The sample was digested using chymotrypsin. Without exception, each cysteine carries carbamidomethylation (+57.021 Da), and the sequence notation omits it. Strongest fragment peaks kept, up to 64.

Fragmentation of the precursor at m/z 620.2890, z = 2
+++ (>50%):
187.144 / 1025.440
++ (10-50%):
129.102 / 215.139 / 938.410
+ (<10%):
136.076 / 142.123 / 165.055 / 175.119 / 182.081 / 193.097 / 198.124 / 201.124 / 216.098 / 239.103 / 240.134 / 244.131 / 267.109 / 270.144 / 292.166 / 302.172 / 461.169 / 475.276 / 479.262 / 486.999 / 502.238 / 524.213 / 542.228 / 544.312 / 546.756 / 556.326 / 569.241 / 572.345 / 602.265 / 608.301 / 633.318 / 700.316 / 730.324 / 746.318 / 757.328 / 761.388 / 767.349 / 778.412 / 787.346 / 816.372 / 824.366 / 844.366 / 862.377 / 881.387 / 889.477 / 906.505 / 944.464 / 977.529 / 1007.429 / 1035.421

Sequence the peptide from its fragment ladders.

The precursor appears at m/z 620.2890 with charge 2+; its neutral mass is 1238.563 Da.

y series, C-terminal residue first, counted from water plus a proton (19.018):
y1 182.081: +163.063 = Y
y2 239.103: +57.022 = G
y? 524.213: +285.110 = a gap that this step does not resolve
y? 767.349: +243.136 = a gap that may be D + K, or R + S (this step gives no order)
y? 824.366: +57.017 = G
y? 881.387: +57.021 = G
y? 938.410: +57.023 = G
y? 1025.440: +87.030 = S
Difference between MH+ and the last y ion: 214.13 = a gap that may be L/I + T (this step gives no order)

Beginning at a proton (1.007), read the b ions from the N-terminus:
b2 215.139: +214.132 = a gap that may be L/I + T (this step gives no order)
b3 302.172: +87.033 = S
b? 944.464: +642.292 = a gap that this step does not resolve
From the last b ion to the whole peptide (MH+, less water): 277.10 = a gap that may be N + Y (this step gives no order)

b 944.464 plus y 524.213 differs from the neutral mass plus two protons by 228.10 = a gap that may be D + L/I, or E + V, or M + P, or N + N (this step gives no order)
b 944.464 plus y 239.103 differs from the neutral mass plus two protons by 57.01 = G

Together the steps give (214.132 Da)SGGG(243.136 Da)(228.10 Da)GGY, with each open stretch written as its mass.

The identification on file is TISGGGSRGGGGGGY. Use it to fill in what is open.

214.132 Da is TI, whose residues add up to 214.132.
243.136 Da is SR, whose residues add up to 243.133.
228.10 Da is GGGG, whose residues add up to 228.086.
The whole peptide comes to 1238.564 Da, against 1238.563 measured.

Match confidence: 0.99
Marked peaks: y1 = 182.08; y2 = 239.10; y7 = 524.21; y9 = 767.35; y10 = 824.37; y11 = 881.39; y12 = 938.41; y13 = 1025.44; b2 = 215.14; b3 = 302.17; b12 = 944.46; y13-18 = 1007.43; a2 = 187.14; int(IS) = 201.12; imm(Y) = 136.08